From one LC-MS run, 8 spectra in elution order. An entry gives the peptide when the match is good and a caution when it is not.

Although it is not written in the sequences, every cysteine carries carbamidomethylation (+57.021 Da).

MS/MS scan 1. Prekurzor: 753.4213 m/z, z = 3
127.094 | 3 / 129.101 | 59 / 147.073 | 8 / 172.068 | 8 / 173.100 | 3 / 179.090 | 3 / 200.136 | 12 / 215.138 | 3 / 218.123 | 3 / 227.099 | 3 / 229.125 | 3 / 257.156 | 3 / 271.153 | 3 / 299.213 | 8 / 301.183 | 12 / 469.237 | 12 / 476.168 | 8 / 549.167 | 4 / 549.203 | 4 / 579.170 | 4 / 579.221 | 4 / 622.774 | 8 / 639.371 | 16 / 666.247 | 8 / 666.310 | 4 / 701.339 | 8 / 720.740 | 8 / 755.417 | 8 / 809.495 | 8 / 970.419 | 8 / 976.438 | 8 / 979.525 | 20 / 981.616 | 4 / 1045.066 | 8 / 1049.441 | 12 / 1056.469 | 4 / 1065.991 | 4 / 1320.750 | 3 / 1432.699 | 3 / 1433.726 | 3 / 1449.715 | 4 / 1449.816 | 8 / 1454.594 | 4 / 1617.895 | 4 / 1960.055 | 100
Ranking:
1. VAKPEVGKPDAGKPELVNQPGK [60%]
Matched peaks:
  299.213 b3
  301.183 y3
  639.371 b13++
  809.495 b8
  979.525 b19++
  1617.895 y16-NH3
  1960.055 y19

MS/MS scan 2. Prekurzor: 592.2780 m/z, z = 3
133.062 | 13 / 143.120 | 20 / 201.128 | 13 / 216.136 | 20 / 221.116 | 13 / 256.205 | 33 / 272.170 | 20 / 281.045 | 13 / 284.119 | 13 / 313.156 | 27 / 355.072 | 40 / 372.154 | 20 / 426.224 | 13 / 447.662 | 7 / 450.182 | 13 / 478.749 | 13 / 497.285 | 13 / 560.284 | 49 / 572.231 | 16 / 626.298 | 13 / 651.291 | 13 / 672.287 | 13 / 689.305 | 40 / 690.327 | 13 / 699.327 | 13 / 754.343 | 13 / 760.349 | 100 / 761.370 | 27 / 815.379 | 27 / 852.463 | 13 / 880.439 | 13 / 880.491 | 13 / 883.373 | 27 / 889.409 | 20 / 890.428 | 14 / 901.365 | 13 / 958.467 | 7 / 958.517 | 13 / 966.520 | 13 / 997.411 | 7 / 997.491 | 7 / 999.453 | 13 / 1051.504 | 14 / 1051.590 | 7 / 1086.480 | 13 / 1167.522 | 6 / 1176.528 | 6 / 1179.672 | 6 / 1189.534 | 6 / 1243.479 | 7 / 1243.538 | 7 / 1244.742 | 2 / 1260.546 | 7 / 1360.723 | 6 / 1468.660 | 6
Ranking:
1. SGVSIAANDAEAEEQQR [90%]
Chemical formula: C70H115N23O31
Precursor mass error: -0.4 ppm
Matched peaks:
  216.136 a3
  313.156 b4-H2O
  372.154 int(AAND)
  560.284 y4
  672.287 y5-NH3
  760.349 y6
  815.379 b9
  889.409 y7
  1243.538 y11-NH3
  1260.546 y11

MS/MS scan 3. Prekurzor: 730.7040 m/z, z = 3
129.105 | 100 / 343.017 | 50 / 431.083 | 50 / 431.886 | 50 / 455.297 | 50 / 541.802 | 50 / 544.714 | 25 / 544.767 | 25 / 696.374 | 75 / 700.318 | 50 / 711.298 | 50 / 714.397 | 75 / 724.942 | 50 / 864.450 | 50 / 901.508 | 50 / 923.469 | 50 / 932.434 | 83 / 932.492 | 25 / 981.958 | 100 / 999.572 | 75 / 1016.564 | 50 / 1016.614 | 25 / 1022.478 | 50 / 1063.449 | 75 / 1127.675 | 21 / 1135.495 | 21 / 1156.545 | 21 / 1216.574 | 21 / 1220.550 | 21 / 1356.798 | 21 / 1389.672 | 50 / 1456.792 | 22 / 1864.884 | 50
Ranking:
1. KVVGASCVVVKNWGADSEER [90%]
Chemical formula: C93H152N28O31S
Precursor mass error: +0.1 ppm
Matched peaks:
  455.297 b5
  714.397 b13++
  932.434 y17++
  981.958 y18++
  999.572 b10
  1063.449 y9
  1127.675 b11
  1389.672 y12

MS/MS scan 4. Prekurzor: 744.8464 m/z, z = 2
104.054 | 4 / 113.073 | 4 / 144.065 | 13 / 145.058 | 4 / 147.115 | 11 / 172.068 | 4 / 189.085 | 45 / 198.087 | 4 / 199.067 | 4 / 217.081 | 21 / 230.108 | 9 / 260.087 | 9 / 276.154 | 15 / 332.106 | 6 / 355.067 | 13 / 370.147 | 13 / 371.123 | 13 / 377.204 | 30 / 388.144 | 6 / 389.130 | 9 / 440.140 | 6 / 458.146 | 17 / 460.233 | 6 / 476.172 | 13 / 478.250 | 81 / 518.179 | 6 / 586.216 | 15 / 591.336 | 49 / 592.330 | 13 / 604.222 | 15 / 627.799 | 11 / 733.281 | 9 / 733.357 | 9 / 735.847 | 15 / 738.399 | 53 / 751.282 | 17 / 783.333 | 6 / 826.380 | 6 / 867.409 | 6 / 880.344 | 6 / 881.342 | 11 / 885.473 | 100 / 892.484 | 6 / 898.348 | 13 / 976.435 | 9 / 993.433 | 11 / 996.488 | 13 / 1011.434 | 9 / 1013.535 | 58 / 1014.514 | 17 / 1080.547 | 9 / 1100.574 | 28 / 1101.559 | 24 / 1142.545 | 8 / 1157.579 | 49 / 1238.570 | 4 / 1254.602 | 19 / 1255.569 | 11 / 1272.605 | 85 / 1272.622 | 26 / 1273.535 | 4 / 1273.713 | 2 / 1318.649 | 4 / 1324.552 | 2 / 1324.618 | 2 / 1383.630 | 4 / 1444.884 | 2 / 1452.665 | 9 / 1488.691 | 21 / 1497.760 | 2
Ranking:
1. TDDSFEDKVFASK [80%]
Matched peaks:
  147.115 y1
  189.085 a2
  199.067 b2-H2O
  217.081 b2
  332.106 b3
  627.799 y11-H2O++
  735.847 precursor-H2O++
  1157.579 y10
  1254.602 y11-H2O
  1255.569 b11
  1272.605 y11
  1324.552 b12-H2O

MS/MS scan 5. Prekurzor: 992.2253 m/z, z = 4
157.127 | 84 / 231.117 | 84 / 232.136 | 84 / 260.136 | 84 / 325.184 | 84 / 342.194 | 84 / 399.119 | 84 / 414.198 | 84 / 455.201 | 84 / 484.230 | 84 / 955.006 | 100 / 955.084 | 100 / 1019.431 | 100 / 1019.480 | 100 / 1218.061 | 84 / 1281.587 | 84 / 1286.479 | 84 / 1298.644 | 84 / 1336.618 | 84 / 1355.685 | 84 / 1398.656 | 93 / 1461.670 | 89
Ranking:
1. DSRVPSASPTTASFGDAVAIHTGPSEGLHTPYFQHDGR [60%]
Matched peaks:
  232.136 y2
  484.230 y4
  1019.480 y8
  1281.587 y24++
  1398.656 y26++
  1461.670 b15

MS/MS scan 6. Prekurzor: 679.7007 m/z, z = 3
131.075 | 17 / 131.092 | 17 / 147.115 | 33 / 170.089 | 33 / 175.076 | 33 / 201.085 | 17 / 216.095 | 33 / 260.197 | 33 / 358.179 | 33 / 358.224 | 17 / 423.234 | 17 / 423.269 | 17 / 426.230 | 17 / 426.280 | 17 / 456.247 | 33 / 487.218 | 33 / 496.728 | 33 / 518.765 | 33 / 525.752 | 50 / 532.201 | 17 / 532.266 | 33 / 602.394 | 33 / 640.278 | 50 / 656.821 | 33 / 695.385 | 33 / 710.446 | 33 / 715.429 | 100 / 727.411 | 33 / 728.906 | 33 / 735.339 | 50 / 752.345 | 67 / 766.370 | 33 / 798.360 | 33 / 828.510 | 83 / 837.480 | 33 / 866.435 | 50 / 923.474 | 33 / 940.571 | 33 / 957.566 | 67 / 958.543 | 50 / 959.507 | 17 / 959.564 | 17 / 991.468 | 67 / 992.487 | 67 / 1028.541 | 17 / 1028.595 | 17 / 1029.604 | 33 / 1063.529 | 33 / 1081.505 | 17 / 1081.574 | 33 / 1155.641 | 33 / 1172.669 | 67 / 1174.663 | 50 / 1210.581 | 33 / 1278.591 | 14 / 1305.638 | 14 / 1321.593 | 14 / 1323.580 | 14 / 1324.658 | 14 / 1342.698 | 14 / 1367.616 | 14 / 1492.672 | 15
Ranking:
1. TADHVDILGSAELNELVLK [90%]
Chemical formula: C89H149N23O31
Precursor mass error: +0.6 ppm
Matched peaks:
  147.115 y1
  260.197 y2
  358.224 y6++
  456.247 int(NELV)
  715.429 y6
  752.345 b7
  828.510 y7
  957.566 y8
  959.507 y18-H2O++
  991.468 b10-H2O
  1028.595 y9
  1155.641 y11-NH3
  1172.669 y11

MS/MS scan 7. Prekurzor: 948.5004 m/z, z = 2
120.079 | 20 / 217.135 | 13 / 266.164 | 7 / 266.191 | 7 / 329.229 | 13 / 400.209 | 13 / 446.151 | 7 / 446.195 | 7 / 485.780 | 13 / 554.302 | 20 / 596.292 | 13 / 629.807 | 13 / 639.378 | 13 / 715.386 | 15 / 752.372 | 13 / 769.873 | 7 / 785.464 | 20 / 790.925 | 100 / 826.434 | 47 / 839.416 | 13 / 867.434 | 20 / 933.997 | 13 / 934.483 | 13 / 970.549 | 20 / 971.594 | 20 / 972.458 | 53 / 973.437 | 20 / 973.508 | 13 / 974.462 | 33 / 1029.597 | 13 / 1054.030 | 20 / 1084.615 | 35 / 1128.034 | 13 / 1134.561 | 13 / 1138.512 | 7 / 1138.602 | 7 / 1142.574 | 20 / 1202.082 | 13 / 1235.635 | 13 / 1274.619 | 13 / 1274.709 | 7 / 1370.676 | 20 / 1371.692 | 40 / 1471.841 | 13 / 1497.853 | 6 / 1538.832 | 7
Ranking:
1. MIAPLLDKFAAEYSQAK [90%]
Chemical formula: C87H138N20O25S
Precursor mass error: -0.0 ppm
Matched peaks:
  120.079 imm(F)
  217.135 a2
  596.292 y5
  639.378 b6
  790.925 y14++
  826.434 y15++
  867.434 y8
  1029.597 b9
  1142.574 y10
  1370.676 y12

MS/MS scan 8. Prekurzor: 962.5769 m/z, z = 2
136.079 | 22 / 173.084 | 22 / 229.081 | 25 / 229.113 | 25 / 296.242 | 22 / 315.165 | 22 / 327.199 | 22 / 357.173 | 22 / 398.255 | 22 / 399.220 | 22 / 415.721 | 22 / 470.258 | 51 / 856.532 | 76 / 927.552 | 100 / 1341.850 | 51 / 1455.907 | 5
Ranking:
1. IADGILSTIIATASVPIIR [60%]
Matched peaks:
  357.173 b4
  470.258 b5
  856.532 y8
  927.552 y9

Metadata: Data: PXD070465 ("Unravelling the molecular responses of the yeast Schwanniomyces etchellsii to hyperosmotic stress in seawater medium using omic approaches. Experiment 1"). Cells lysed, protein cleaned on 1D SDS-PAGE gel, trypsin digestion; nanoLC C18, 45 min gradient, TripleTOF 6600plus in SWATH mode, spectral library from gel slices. Experimental condition: organism: Schwanniomyces etchellsii; strain: CECT 11406; material: yeast cells. The protease here was trypsin. Source instrument: TripleTOF 6600+.